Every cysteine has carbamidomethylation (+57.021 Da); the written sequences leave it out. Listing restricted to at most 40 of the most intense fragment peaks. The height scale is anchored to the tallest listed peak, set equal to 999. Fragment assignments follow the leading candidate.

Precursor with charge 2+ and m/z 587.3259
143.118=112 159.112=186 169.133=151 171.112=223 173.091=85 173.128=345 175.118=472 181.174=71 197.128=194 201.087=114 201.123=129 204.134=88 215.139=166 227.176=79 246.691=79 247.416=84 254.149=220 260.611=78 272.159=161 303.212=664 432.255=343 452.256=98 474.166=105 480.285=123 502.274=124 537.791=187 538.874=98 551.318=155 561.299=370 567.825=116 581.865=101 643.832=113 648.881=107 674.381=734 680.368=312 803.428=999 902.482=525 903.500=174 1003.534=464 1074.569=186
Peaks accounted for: 175.118 y1 +R, 303.212 y2 +K, 432.255 y3 +E, 561.299 y4 +E, 674.381 y5 +L, 803.428 y6 +E, 902.482 y7 +V, 1003.534 y8 +T, 502.274 y8^2+, 1074.569 y9 +A, 537.791 y9^2+, 171.112 b2 +VA, 272.159 b3 +T, 254.149 b3-H2O, 143.118 a2, 173.091 internal-AT, 173.128 internal-TV-CO, 201.123 internal-TV
Proposed peptide: VATVELEEKR
Confidence: very strong
Mods: none | Mass error: -2.4 ppm | Cleavages seen: 9 of 9 | Protein match: RNA polymerase II elongation factor ELL3 (ELL3, Q9HB65) | Residues: 221-230 | Precursor neutral mass: 1172.637 Da | Residues whose order the peaks leave open: none

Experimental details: The sample under study is from Homo sapiens. How were the ions fragmented? By HCD.